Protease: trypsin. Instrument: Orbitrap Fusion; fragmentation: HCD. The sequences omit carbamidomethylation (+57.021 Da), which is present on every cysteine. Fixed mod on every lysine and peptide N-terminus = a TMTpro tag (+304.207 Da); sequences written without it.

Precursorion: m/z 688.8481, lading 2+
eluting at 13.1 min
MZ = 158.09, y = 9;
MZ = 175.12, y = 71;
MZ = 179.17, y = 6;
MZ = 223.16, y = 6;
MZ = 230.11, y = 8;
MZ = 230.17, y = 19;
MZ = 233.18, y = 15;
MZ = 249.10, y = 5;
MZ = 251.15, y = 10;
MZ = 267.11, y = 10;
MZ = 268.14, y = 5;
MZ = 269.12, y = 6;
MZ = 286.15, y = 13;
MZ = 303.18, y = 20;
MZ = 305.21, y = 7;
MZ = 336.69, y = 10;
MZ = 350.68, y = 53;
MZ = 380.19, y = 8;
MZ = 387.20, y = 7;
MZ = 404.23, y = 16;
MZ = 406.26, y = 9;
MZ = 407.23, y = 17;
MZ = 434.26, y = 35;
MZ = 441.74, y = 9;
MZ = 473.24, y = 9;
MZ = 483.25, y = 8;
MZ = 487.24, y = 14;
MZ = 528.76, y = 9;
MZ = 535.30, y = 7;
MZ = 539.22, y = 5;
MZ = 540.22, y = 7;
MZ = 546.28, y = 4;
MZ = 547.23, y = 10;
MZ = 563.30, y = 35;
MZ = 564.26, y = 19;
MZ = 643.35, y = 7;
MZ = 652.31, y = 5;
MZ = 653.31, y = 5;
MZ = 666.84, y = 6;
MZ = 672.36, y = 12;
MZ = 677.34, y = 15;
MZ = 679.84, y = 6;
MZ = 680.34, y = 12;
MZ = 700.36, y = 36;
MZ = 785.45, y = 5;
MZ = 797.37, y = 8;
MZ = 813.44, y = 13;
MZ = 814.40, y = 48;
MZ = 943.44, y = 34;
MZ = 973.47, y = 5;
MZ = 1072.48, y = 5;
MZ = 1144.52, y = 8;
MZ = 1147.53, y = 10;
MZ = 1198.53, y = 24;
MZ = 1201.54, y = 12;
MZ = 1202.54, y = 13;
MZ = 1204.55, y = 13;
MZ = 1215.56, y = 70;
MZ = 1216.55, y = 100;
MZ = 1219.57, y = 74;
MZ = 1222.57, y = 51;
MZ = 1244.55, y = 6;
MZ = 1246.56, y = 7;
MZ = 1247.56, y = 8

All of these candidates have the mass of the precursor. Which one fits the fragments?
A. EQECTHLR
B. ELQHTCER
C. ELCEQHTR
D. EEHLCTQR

D fits best.

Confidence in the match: 0.99
Labelled peaks:
| m/z | ion |
|---|---|
| 175.12 | y1 +R |
| 303.18 | y2 +Q |
| 404.23 | y3 +T |
| 564.26 | y4 +C |
| 677.34 | y5 +L |
| 814.40 | y6 +H |
| 943.44 | y7 +E |
| 434.26 | b1 +E |
| 563.30 | b2 +E |
| 700.36 | b3 +H |
| 813.44 | b4 +L |
| 407.23 | b4++ |
| 973.47 | b5 +C |
| 487.24 | b5++ |
| 158.09 | y1-NH3 |
| 286.15 | y2-NH3 |
| 387.20 | y3-NH3 |
| 547.23 | y4-NH3 |
| 797.37 | y6-NH3 |
| 528.76 | b6-H2O++ |
| 406.26 | a1 |
| 535.30 | a2 |
| 672.36 | a3 |
| 785.45 | a4 |
| 679.84 | precursor-H2O++ |
| 680.34 | precursor-NH3++ |
| 223.16 | internal-HL-CO |
| 230.11 | internal-TQ |
| 249.10 | internal-EH-H2O |
| 251.15 | internal-HL |
| 267.11 | internal-EH |
| 380.19 | internal-EHL |
| 540.22 | internal-EHLC |
| 305.21 | tag ion |